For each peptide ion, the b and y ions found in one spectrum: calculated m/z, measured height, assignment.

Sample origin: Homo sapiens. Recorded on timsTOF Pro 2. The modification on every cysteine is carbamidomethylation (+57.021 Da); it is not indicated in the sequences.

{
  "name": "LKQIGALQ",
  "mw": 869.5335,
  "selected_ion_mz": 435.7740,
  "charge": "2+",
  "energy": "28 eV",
  "data": [[242.186, 73, "b2"], [260.160, 26, "y2"], [331.198, 73, "y3"], [370.245, 100, "b3"], [483.329, 58, "b4"], [540.350, 15, "b5"], [611.388, 59, "b6"], [724.472, 14, "b7"], [757.457, 32, "y7"]]
}

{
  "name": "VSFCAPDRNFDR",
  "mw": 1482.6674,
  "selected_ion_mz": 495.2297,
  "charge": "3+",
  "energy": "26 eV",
  "data": [[354.183, 64, "y5^2+"], [460.223, 61, "y7^2+"], [495.741, 63, "y8^2+"], [551.257, 32, "y4"], [575.757, 41, "y9^2+"], [649.291, 100, "y10^2+"], [692.807, 83, "y11^2+"]]
}

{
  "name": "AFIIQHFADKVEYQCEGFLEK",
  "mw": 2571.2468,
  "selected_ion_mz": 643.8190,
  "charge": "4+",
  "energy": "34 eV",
  "data": [[389.239, 56, "y3"], [593.329, 44, "y5"], [722.372, 100, "y6"], [765.369, 31, "y12^2+"], [882.403, 26, "y7"], [1000.465, 68, "y16^2+"], [1121.036, 83, "y18^2+"], [1171.626, 26, "b10"], [1173.525, 58, "y9"], [1302.567, 12, "y10"], [1401.635, 79, "y11"]]
}

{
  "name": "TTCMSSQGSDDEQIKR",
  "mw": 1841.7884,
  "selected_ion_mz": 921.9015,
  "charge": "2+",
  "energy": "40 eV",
  "data": [[303.214, 36, "y2"], [363.133, 78, "b3"], [581.206, 47, "b5"], [668.238, 10, "b6"], [673.399, 55, "y5"], [788.426, 21, "y6"], [796.296, 100, "b7"], [903.453, 52, "y7"], [990.485, 63, "y8"], [1047.506, 52, "y9"], [1055.377, 25, "b10"], [1175.565, 35, "y10"], [1262.597, 25, "y11"], [1427.505, 10, "b13"], [1480.670, 31, "y13"], [1640.700, 12, "y14"]]
}

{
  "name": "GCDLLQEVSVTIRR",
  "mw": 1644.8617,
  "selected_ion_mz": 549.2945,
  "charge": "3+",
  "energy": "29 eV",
  "data": [[322.714, 98, "y5^2+"], [446.170, 46, "b4"], [480.285, 49, "y8^2+"], [544.315, 100, "y9^2+"], [545.352, 25, "y4"], [600.857, 78, "y10^2+"], [657.399, 35, "y11^2+"], [714.912, 68, "y12^2+"]]
}

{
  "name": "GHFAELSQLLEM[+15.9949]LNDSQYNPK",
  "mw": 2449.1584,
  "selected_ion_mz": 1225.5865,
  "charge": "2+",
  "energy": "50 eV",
  "data": [[965.432, 29, "y8"], [1078.516, 42, "y9"], [1225.552, 100, "y10"], [1225.621, 46, "b11"], [1372.657, 49, "b12"]]
}

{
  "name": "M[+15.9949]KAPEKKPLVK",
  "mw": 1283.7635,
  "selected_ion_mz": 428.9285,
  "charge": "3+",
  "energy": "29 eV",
  "data": [[246.181, 28, "y2"], [276.138, 20, "b2"], [347.175, 32, "b3"], [359.265, 56, "y3"], [444.228, 42, "b4"], [456.318, 34, "y4"], [469.805, 100, "y8^2+"], [505.324, 69, "y9^2+"], [520.302, 53, "b9^2+"], [584.413, 78, "y5"], [712.508, 14, "y6"], [841.551, 31, "y7"]]
}